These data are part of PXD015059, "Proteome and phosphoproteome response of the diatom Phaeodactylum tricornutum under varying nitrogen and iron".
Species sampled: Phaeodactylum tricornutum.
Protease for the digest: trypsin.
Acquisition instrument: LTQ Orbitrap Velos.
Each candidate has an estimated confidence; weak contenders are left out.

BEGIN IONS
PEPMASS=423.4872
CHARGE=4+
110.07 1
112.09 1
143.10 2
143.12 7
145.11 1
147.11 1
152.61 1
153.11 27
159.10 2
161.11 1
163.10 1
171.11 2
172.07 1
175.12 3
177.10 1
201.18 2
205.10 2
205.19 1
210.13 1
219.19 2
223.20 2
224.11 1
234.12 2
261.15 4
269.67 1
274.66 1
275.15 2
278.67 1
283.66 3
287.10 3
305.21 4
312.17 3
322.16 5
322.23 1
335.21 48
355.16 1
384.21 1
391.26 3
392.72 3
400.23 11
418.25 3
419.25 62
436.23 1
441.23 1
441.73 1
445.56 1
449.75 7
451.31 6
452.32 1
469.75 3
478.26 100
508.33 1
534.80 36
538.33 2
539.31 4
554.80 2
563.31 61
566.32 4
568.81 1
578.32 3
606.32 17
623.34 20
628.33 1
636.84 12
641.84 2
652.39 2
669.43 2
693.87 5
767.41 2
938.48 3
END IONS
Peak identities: 175.12 = y1 +R; 400.23 = y4 +PAG; 278.67 = y5++ +R; 335.21 = y6++ +I; 392.72 = y7++ +D; 449.75 = y8++ +N; 478.26 = y9++ +G; 534.80 = y10++ +I; 563.31 = y11++ +G; 636.84 = y12++ +F; 419.25 = b1 +[iTRAQ8plex]-N; 566.32 = b2 +F; 623.34 = b3 +G; 539.31 = y5-NH3; 652.39 = y6-NH3; 767.41 = y7-NH3; 384.21 = y7-NH3++; 441.23 = y8-NH3++; 938.48 = y9-NH3; 469.75 = y9-NH3++; 554.80 = y11-NH3++; 628.33 = y12-NH3++; 606.32 = b3-NH3; 391.26 = a1; 538.33 = a2; 143.12 = internal GI-CO; 171.11 = internal GI; 172.07 = internal GN; 177.10 = internal FG-CO; 205.10 = internal FG; 287.10 = internal GND; 112.09 = Imm-R-NH3
Sequence: [iTRAQ8plex]-NFGIGNDIRPAGR
Confidence in the match: 99%
Next best: n/a
Precursor error: -1.2 ppm; Share of listed intensity explained: 81%; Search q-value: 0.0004; From protein: 60S ribosomal protein L7a (PHATRDRAFT_23079, B7GA10); Residues: 29-41; Species: Phaeodactylum tricornutum; Measured neutral mass: 1689.920 Da; Residues whose order the peaks leave open: P10-G12